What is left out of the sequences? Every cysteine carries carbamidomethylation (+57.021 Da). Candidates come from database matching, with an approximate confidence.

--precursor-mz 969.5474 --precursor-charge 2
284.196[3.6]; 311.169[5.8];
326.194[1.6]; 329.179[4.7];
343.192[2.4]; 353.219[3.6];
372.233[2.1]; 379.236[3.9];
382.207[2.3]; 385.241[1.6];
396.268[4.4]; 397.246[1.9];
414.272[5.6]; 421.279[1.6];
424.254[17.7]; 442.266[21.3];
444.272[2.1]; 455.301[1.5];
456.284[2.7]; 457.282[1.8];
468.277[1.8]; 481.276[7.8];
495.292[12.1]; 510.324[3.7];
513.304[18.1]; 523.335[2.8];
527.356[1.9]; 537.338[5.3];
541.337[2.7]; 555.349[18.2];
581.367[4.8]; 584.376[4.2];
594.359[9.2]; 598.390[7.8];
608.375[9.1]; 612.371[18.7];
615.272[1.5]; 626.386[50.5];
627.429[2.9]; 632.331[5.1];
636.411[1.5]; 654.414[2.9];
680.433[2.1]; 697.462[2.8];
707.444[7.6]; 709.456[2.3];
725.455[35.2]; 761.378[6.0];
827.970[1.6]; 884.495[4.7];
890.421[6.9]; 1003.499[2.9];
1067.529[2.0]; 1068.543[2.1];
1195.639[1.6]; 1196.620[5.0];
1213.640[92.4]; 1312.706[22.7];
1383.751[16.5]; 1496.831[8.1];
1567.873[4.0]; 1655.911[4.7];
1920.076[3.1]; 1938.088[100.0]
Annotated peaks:
284.196 b3+
353.219 b4-H2O+
414.272 a5+
424.254 b5-H2O+
442.266 b5+
527.356 a6+
537.338 b6-H2O+
555.349 b6+
598.390 a7+
608.375 b7-H2O+
626.386 b7+
632.331 y5+
697.462 a8+
707.444 b8-H2O+
725.455 b8+
761.378 y6+
884.495 y16++
890.421 y7+
1003.499 y8+
1195.639 y10-H2O+
1196.620 y10-NH3+
1213.640 y10+
1312.706 y11+
1383.751 y12+
1496.831 y13+
1567.873 y14+
1938.088 parent+
Proposed sequence: GIISALAVPLLEEENNKK (confidence 99%)
Monoisotopic mass: 1937.0833 Da
Bonds covered: 11 of 17
Protein match: Apolipoprotein Bb, tandem duplicate 1 (APOB, A0A674EHA9)
Observed mass: 1937.080 Da
Residues the ladder does not order: G1-I2, P9-L10, E14-K18

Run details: Digestion enzyme: trypsin. The instrument in this experiment was timsTOF Pro.